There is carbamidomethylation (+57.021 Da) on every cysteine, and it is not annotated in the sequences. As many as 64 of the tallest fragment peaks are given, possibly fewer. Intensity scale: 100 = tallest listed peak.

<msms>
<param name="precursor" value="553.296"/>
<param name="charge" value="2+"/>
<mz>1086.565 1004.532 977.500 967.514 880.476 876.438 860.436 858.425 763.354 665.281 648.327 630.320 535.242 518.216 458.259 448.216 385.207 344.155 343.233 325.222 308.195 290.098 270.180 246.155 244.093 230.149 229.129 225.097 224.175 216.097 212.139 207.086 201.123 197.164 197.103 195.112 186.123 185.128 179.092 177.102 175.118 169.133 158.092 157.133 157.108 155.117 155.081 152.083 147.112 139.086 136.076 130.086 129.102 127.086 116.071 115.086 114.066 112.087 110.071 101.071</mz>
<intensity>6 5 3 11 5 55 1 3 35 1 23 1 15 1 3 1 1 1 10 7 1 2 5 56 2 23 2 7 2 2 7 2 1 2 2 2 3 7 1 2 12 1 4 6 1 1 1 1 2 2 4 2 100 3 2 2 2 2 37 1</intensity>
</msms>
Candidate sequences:
- TKLDISSDAR 99%
Calculated mass: 1104.5775 Da
Bond coverage: 8 of 9
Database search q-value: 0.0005
Source protein: non-chaperonin molecular chaperone ATPase (DASC09_016830, A0AAV5QHV0)
Protein positions: 249-258
Residues the ladder does not order: S7-D8
Fragment assignments:
  112.087 immonium R-NH3
  157.108 y1-H2O
  158.092 y1-NH3
  175.118 y1
  201.123 internal-IS
  212.139 b2-H2O
  229.129 y2-NH3
  230.149 b2
  246.155 y2
  290.098 internal-SSD
  325.222 b3-H2O
  343.233 b3
  344.155 y3-NH3
  448.216 y4
  458.259 b4
  518.216 y5-NH3
  535.242 y5
  630.320 y6-H2O
  648.327 y6
  763.354 y7
  858.425 y8-H2O
  860.436 b8
  876.438 y8
  1004.532 y9

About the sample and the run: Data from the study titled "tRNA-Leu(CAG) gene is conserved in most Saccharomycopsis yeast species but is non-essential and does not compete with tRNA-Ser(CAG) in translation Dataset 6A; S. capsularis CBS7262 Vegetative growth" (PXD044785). The sample originates from Saccharomycopsis capsularis. Experimental condition: strain: CBS7262; material: cells; time: vegetative growth, 3 days; medium: YPD agar. The proteins were cleaved with trypsin. Recorded on Q Exactive. Fragment peaks have been charge-reduced to 1+ wherever their charge could be determined.